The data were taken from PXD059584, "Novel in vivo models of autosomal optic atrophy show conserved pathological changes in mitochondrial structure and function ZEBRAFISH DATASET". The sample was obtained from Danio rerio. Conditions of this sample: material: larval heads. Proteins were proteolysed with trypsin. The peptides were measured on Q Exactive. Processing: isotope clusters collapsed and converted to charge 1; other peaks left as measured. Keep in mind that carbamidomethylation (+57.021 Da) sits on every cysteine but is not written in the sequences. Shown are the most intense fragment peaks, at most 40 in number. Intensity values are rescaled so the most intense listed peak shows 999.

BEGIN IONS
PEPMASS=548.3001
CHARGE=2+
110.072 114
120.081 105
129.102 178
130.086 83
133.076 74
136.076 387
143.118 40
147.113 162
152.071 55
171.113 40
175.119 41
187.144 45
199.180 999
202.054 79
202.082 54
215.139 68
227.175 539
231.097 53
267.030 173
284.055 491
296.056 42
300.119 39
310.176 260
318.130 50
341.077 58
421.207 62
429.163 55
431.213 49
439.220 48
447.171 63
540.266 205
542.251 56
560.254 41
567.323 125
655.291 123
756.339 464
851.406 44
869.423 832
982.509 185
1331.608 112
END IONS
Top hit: ILITDTEYK, probability 99%
Elemental formula: C50H82N10O17
Theoretical neutral mass: 1094.5859 Da
Mass error: -0.3 ppm
Matched intensity: 74%
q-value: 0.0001
Neutral mass: 1094.586 Da
Residues whose order the peaks leave open: none
Annotated peaks: 129.102 = y1-H2O, 130.086 = y1-NH3, 136.076 = imm Y, 147.113 = y1, 187.144 = int(IT-CO), 199.180 = a2, 215.139 = int(IT), 227.175 = b2, 231.097 = int(TE), 300.119 = int(TDT-H2O), 310.176 = y2, 318.130 = int(TDT), 421.207 = y3-H2O, 431.213 = int(ITDT), 439.220 = y3, 447.171 = int(TDTE), 540.266 = y4, 655.291 = y5, 756.339 = y6, 851.406 = y7-H2O, 869.423 = y7, 982.509 = y8